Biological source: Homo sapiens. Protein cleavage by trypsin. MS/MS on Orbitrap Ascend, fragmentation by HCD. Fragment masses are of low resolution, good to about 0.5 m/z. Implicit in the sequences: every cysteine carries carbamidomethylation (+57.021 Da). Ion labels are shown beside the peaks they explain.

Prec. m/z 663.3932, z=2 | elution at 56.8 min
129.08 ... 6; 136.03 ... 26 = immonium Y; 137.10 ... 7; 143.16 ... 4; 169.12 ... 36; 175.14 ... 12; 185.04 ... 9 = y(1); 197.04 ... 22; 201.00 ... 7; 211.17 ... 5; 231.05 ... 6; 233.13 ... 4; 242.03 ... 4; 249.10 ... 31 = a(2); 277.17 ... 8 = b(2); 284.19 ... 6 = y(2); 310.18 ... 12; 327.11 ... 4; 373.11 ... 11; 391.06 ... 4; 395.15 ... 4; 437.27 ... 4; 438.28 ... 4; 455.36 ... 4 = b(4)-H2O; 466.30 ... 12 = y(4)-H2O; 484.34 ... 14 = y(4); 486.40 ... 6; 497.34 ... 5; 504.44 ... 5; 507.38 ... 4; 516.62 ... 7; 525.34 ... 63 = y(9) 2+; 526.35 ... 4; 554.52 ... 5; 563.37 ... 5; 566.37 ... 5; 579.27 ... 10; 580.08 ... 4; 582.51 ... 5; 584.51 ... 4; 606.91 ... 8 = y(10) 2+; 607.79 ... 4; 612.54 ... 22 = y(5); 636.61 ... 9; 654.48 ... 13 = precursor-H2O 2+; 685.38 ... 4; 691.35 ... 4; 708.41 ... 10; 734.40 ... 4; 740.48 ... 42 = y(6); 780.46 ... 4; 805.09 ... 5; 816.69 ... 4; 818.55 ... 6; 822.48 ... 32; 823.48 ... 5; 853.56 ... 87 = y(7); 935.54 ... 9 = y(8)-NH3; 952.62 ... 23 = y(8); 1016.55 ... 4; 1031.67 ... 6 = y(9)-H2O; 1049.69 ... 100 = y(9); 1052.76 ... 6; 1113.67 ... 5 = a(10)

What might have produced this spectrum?
1. LYPVLQQSLVR(+10.01), 99%

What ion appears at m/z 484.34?
m/z 484.34 = y(4); the last 4 residues (SLVR), charge 1+.